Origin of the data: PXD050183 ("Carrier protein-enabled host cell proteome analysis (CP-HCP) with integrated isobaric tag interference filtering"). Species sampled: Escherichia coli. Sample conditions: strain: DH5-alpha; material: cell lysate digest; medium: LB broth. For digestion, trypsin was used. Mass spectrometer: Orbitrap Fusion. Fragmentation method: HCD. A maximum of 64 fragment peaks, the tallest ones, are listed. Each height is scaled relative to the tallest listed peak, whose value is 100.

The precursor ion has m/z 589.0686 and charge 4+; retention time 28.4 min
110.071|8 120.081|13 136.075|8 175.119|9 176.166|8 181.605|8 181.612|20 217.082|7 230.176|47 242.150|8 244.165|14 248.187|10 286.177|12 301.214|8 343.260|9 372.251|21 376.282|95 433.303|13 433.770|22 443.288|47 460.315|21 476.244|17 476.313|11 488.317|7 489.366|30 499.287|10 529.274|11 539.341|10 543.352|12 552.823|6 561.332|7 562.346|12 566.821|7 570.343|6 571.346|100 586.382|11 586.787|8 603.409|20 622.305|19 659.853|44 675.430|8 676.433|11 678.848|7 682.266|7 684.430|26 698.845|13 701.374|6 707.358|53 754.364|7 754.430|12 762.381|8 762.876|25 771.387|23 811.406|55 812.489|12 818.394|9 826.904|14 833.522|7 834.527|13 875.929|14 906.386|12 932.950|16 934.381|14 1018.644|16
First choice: no peptide assigned